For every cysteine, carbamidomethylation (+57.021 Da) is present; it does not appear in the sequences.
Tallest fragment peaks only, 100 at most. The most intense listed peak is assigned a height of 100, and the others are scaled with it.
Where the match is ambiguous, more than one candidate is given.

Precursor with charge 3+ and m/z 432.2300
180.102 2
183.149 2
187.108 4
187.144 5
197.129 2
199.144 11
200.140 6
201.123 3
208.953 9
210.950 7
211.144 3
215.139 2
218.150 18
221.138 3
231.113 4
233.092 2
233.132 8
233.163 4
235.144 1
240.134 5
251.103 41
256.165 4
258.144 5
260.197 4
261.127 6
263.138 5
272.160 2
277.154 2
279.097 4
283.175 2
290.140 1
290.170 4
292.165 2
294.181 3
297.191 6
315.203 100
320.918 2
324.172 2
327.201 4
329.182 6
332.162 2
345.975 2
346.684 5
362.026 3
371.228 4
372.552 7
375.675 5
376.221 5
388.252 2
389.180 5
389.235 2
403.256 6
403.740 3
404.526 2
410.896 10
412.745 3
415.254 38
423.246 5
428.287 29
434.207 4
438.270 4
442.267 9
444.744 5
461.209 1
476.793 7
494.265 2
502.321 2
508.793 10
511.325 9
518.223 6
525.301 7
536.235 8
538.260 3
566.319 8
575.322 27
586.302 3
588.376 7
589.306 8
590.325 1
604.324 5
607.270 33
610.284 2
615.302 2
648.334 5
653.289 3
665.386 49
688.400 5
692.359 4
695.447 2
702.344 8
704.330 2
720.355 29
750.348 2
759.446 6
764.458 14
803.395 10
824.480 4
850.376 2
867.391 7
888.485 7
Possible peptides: {"DYKEALM[Oxidation]IPAK": "99%"}
PTMs: oxidation on M7; Chemical formula: C58H95N13O18S; Calculated monoisotopic mass: 1293.6639 Da; Mass error: +3.3 ppm; Source protein: Adenosine deaminase 2 (ADA2, Q9NZK5); Location: 336-346; Organism: Homo sapiens; Precursor neutral mass: 1293.668 Da
Assignments: int(IP-CO) at 183.149, y2-H2O+ at 200.140, y2-NH3+ at 201.123, int(IP) at 211.144, y2+ at 218.150, int(LM[Oxidation]-CO) at 233.132, int(KE-H2O) at 240.134, a2+ at 251.103, int(KE) at 258.144, int(LM[Oxidation]) at 261.127, b2+ at 279.097, int(YK) at 292.165, y3-H2O+ at 297.191, y3+ at 315.203, int(KEA) at 329.182, int(ALM[Oxidation]) at 332.162, b3-H2O+ at 389.180, precursor-CH4SO+++ at 410.896, y8-CH4SO++ at 412.745, y4+ at 428.287, int(KEAL) at 442.267, y8++ at 444.744, int(EALM[Oxidation]) at 461.209, y9-CH4SO++ at 476.793, y9++ at 508.793, y5-CH4SO+ at 511.325, b4-H2O+ at 518.223, b4+ at 536.235, y5+ at 575.322, y10++ at 590.325, b5+ at 607.270, y6+ at 688.400, a6+ at 692.359, y7-CH4SO+ at 695.447, b6-H2O+ at 702.344, b6+ at 720.355, y7+ at 759.446, b7-CH4SO+ at 803.395, b7+ at 867.391, y8+ at 888.485

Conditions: Sample organism: Homo sapiens. Sample details: material: exosomes (extracellular vesicles) from AML blasts; clinical group: acute myeloid leukemia; method: LC-MS/MS, Q Exactive. These are HCD spectra.